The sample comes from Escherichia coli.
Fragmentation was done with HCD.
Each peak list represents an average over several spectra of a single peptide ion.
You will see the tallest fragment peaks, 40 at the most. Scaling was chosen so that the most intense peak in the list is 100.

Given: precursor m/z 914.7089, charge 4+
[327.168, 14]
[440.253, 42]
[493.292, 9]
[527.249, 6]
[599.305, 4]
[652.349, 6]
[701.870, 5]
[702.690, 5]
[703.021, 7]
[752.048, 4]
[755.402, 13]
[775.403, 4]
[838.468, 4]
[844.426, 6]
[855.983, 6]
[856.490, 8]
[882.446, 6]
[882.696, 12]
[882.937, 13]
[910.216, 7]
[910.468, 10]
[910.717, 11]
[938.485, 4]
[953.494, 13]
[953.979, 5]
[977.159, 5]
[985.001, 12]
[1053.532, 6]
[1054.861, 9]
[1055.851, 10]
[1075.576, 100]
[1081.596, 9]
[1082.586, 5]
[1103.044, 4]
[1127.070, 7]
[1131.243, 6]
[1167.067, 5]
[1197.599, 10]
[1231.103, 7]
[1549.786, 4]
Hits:
- KHNLPHN[+0.9840]SLN[+0.9840]FVFHGGSGSTAQEIKDSVSYGVVK | leaning, 65%
- KHN[+0.9840]LPHNSLN[+0.9840]FVFHGGSGSTAQEIKDSVSYGVVK | doubtful, 15%
- KHN[+0.9840]LPHN[+0.9840]SLNFVFHGGSGSTAQEIKDSVSYGVVK | doubtful, 10%
Protein match: Fructose-bisphosphate aldolase class 2 (fbaA, P0AB71)
Peak labels, taking the likeliest candidate:
- y8, 838.47
- y9, 953.49
- y10, 1081.60
- y20^2, 985.00
- y21^2, 1053.53
- y21^3, 702.69
- y22^2, 1127.07
- y28^3, 977.16
- y33^4, 882.70
- b4, 493.29
- b14^2, 844.43
- b21^2, 1103.04
- b22^2, 1167.07
- p-18^4, 910.22
- p-17^4, 910.47
- y21^3 13C, 703.02
- y33^4 13C, 882.94
- p-17^4 13C, 910.72
- y10 13C, 1082.59